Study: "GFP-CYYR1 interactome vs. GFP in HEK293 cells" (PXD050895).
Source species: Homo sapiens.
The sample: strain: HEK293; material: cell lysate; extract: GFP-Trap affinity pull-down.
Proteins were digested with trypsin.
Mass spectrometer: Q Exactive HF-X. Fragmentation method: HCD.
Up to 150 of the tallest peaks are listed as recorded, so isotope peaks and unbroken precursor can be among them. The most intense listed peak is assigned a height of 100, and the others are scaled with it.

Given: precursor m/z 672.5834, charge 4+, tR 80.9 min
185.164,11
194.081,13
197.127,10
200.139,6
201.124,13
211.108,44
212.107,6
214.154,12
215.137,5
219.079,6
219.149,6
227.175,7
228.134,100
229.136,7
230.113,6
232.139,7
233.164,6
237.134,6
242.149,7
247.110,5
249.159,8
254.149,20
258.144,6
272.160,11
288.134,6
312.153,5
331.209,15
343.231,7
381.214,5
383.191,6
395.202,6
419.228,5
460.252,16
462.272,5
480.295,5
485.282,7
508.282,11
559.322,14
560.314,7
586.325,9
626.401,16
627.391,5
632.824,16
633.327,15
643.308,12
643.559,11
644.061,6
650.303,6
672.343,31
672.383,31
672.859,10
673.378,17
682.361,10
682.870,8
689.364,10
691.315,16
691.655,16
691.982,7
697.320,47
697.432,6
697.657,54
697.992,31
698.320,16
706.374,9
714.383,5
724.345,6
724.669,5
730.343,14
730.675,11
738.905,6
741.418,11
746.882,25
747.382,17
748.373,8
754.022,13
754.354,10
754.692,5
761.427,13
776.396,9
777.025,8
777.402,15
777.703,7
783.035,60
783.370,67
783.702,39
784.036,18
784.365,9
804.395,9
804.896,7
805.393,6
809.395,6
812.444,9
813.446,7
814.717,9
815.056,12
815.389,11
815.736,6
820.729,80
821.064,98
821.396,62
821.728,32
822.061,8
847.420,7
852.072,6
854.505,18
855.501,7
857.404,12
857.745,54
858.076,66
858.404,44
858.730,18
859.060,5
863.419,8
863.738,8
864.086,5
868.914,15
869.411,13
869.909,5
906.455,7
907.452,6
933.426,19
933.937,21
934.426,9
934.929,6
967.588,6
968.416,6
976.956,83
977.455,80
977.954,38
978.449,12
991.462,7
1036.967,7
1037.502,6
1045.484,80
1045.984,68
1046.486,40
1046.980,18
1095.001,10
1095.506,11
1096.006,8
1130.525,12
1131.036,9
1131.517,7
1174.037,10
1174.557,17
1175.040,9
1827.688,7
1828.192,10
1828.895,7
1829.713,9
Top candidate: VQISAVHSEEDIDRCVEAFVEVGR - 0.99
Modifications: none
Molecular formula: C114H183N33O40S
Error: +0.9 ppm
Intensity explained: 64%
Protein: 2-amino-3-ketobutyrate coenzyme A ligase, mitochondrial (GCAT, O75600)
Neutral mass: 2686.304 Da
Fragment annotation: 228.134 [b2+] | 821.064 [y22+++ isotope] | 976.956 [y17++] | 820.729 [y22+++] | 1045.484 [y18++] | 977.455 [y17++ isotope] | 1045.984 [y18++ isotope] | 783.370 [y21+++ isotope] | 821.396 [y22+++ 2nd isotope] | 783.035 [y21+++] | 697.657 [y18+++ isotope] | 697.320 [y18+++] | 211.108 [b2-NH3+] | 1046.486 [y18++ 2nd isotope] | 783.702 [y21+++ 2nd isotope] | 977.954 [y17++ 2nd isotope] | 821.728 [y22+++ 3rd isotope] | 697.992 [y18+++ 2nd isotope] | 746.882 [y13++] | 254.149 [internal ISA-H2O] | 933.426 [y16++] | 784.036 [y21+++ 3rd isotope] | 1046.980 [y18++ 3rd isotope] | 747.382 [y13++ isotope] | 698.320 [y18+++ 3rd isotope] | 460.252 [y4+] | 632.824 [y11++] | 331.209 [y3+] | 868.914 [y15++] | 633.327 [y11++ isotope] | 559.322 [y5+] | 730.343 [y19+++] | 754.022 [y20+++] | 201.124 [internal IS] | 869.411 [y15++ isotope] | 978.449 [y17++ 3rd isotope] | 1130.525 [y20++] | 214.154 [internal QI-CO] | 1095.506 [y19++ isotope] | 272.160 [internal ISA] | 730.675 [y19+++ isotope] | 754.354 [y20+++ isotope] | 1174.037 [y21++] | 1095.001 [y19++] | 689.364 [y6-NH3+] | 706.374 [y6+] | 1131.036 [y20++ isotope] | 804.395 [y14++] | 863.419 [y23+++] | 1096.006 [y19++ 2nd isotope] | 229.136 [b2+ isotope] | 242.149 [internal QI] | 1036.967 [y18-NH3++] | 232.139 [y2+] | 991.462 [b18++] | 804.896 [y14++ isotope] | 906.455 [y8+] | 395.202 [internal SAVH] | 237.134 [internal VH] | 805.393 [y14++ 2nd isotope] | 200.139 [a2+] | 258.144 [internal SAV] | 907.452 [y8+ isotope] | 754.692 [y20+++ 2nd isotope] | 869.909 [y15++ 2nd isotope]